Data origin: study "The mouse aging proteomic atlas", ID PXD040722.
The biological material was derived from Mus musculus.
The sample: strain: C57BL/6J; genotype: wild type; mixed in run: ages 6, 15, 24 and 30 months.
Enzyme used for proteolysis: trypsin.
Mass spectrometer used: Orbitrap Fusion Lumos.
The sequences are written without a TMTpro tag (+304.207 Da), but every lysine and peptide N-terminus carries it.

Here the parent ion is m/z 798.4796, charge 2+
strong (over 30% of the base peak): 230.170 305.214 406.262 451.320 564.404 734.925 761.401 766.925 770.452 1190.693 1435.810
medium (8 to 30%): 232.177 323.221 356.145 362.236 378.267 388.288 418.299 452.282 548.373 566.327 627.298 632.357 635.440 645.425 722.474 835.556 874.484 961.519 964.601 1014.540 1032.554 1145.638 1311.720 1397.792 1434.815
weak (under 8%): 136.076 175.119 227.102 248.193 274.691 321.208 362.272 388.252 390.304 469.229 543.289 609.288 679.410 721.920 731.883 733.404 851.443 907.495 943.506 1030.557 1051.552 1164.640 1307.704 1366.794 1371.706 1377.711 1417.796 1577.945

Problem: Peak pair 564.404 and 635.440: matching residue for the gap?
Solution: The residue matching the gap of 71.036 is alanine (A), residue mass 71.037.

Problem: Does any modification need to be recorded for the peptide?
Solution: No.

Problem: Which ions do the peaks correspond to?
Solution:
y1 +K	451.320
y2 +I	564.404
y3 +A	635.440
y4 +S	722.474
y5 +L	835.556
y6 +E	964.601
y8 +PE	1190.693
b1 +T	406.262
b3 +PE	632.357
b4 +E	761.401
b5 +L	874.484
b6 +S	961.519
b7 +A	1032.554
b8 +I	1145.638
b6-H2O	943.506
b7-H2O	1014.540
a1	378.267
a4	733.404
int(PE)	227.102
int(PEE)	356.145
int(PEEL)	469.229
int(PEELSA)	627.298
tag ion	305.214

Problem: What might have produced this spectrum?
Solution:
1. TPEELSAIK (99%)

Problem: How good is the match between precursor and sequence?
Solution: We calculate m/z 798.4786, so the error is +1.2 ppm.

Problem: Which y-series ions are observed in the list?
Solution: y1, y2, y3, y4, y5, y6 and y8.

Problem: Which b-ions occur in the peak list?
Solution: b1, b3, b4, b5, b6, b7 and b8.